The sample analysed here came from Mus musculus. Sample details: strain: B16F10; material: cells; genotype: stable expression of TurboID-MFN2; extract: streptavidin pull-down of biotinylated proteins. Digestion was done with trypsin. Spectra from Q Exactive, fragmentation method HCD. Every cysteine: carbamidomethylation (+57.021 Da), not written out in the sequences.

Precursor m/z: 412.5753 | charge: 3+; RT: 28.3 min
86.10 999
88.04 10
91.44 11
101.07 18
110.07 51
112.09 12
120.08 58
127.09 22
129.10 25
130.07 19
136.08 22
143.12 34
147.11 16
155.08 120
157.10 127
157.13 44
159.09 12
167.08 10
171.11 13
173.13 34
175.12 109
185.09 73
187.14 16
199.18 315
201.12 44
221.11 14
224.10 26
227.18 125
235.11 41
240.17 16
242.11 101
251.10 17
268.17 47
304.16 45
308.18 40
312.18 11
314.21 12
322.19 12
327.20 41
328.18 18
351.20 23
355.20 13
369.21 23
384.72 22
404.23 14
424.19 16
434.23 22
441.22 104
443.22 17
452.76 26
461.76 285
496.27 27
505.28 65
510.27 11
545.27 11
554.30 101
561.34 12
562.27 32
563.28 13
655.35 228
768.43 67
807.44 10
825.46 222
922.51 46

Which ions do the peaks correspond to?
Imm-L/I: 86.10
Imm-H: 110.07
Imm-R-NH3: 112.09
internal PG-CO: 127.09
internal GL-CO: 143.12
internal PG: 155.08
internal SP-CO: 157.10
internal SP-H2O: 167.08
internal GL: 171.11
internal LS-CO: 173.13
y1+: 175.12
internal SP: 185.09
a2+: 199.18
internal LS: 201.12
y3++: 221.11
internal SPG-H2O: 224.10
b2+: 227.18
internal SPG: 242.11
internal PGL: 268.17
y2+: 304.16
y8+++: 308.18
b3+: 314.21
y5++: 328.18
internal LSPG: 355.20
internal PGLT: 369.21
y6++: 384.72
y7-H2O++: 404.23
y3-NH3+: 424.19
y3+: 441.22
y8-H2O++: 452.76
y8++: 461.76
y9-H2O++: 496.27
y9++: 505.28
y4+: 554.30
y5+: 655.35
y6+: 768.43
y7-H2O+: 807.44
y7+: 825.46
y8+: 922.51

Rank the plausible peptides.
ILSPGLTIHER
Estimated probability: 99%